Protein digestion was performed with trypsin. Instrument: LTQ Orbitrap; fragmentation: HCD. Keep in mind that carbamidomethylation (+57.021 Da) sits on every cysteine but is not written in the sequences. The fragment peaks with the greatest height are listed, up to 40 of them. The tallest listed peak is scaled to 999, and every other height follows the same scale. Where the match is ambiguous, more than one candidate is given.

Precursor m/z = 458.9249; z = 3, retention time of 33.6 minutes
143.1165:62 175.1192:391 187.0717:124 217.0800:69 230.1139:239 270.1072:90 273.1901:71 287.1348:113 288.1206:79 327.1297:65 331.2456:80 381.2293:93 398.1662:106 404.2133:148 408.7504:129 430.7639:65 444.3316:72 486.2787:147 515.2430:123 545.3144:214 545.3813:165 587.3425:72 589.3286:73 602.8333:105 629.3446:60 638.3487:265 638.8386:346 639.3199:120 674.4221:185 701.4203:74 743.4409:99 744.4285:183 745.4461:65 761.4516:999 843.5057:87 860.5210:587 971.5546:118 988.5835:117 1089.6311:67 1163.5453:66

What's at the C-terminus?
It is arginine (R).

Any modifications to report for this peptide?
Yes. To be listed: dimethylation on the N-terminus and dimethylation on K11.

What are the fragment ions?
175.1192 y1 +R, 331.2456 y2 +K(+28.03), 444.3316 y3 +L, 545.3813 y4 +T, 273.1901 y4++, 674.4221 y5 +E, 761.4516 y6 +S, 381.2293 y6++, 860.5210 y7 +V, 430.7639 y7++, 988.5835 y8 +Q, 1089.6311 y9 +T, 545.3144 y9++, 602.8333 y10++ +D, 638.3487 y11++ +A, 515.2430 b5, 743.4409 y6-H2O, 744.4285 y6-NH3, 843.5057 y7-NH3, 971.5546 y8-NH3, 486.2787 y8-NH3++, 629.3446 y11-H2O++, 143.1165 a2, 187.0717 AD internal, 217.0800 DT internal, 230.1139 TQ internal, 270.1072 ADT-H2O internal, 288.1206 ADT internal

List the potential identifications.
(+28.03)-AADTQVSETLK(+28.03)R
Probability correct: 0.90